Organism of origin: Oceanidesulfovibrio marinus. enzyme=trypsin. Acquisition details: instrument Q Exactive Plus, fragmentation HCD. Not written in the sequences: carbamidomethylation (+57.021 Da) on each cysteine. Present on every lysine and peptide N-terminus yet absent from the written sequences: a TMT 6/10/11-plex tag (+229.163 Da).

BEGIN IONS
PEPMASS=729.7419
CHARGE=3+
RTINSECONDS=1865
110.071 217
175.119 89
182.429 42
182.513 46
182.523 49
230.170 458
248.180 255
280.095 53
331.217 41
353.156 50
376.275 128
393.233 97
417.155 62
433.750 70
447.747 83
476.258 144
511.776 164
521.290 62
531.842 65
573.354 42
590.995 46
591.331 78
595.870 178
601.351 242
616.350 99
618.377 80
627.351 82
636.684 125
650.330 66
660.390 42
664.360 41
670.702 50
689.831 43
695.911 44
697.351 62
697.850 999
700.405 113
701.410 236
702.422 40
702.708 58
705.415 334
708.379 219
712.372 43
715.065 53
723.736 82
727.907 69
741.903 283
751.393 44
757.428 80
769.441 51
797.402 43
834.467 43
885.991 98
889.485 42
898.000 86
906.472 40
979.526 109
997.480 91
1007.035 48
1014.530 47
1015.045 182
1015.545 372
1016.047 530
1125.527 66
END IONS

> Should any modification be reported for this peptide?
No, nothing to report.

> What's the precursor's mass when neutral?
Neutral mass: 2186.204 Da; formula: (m/z − 1.00728) × 3.

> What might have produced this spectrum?
  YQEFAEQKPTMK (0.99)

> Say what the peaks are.
| m/z | ion |
|---|---|
| 230.170 | intact tag |
| 376.275 | y1 |
| 393.233 | b1 |
| 521.290 | b2 |
| 531.842 | y5²⁺ |
| 591.331 | y3-NH3 |
| 595.870 | y6²⁺ |
| 650.330 | b3 |
| 660.390 | y7²⁺ |
| 695.911 | y8²⁺ |
| 705.415 | y4 |
| 723.736 | prec-H2O³⁺ |
| 741.903 | b8²⁺ |
| 769.441 | y9²⁺ |
| 797.402 | b4 |
| 889.485 | y11-NH3²⁺ |
| 898.000 | y11²⁺ |
| 906.472 | b11²⁺ |
| 997.480 | b6 |

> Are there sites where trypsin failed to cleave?
Missed sites: 0.

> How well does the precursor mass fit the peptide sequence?
With a calculated m/z of 729.7411, the error comes to +1.1 ppm.